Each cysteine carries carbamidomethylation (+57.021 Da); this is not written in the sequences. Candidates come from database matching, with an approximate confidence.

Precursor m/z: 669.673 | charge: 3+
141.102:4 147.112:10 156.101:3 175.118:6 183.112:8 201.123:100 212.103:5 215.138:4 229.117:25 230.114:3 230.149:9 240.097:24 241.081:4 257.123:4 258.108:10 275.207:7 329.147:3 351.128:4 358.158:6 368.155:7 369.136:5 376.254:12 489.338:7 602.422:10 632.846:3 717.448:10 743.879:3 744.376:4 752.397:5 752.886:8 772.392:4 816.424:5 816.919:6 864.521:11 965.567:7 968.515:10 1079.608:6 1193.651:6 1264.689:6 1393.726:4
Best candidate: DLEQQEANNTFDLLTKK (near certain, 99%)
Modifications: none | Intensity explained: 82% | Bonds covered: 14 of 16 | From protein: Small ribosomal subunit protein uS2c (rps2, A0T0E0) | Organism: Phaeodactylum tricornutum | Residues the ladder does not order: D1-L2
Fragment assignments:
141.102 4 ?
147.112 10 y1
156.101 3 ?
175.118 6 ?
183.112 8 ?
201.123 100 a2
212.103 5 ?
215.138 4 int. LT
229.117 25 b2
230.114 3 int. EQ-CO
230.149 9 int. TK
240.097 24 int. EQ-H2O
241.081 4 ?
257.123 4 int. QQ
258.108 10 int. EQ
275.207 7 y2
329.147 3 int. QEA
351.128 4 ?
358.158 6 b3
368.155 7 ?
369.136 5 ?
376.254 12 y3
489.338 7 y4
602.422 10 y5
632.846 3 y11++
717.448 10 y6
743.879 3 ?
744.376 4 ?
752.397 5 y13-H2O++
752.886 8 y13-NH3++
772.392 4 ?
816.424 5 y14-H2O++
816.919 6 y14-NH3++
864.521 11 y7
965.567 7 y8
968.515 10 ?
1079.608 6 y9
1193.651 6 y10
1264.689 6 y11
1393.726 4 y12

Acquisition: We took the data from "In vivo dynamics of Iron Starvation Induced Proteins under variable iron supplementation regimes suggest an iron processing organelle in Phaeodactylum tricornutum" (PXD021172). The biological material was derived from Phaeodactylum tricornutum. Sample details: material: cells. The digesting enzyme was trypsin. Analysis was carried out on Q Exactive Plus.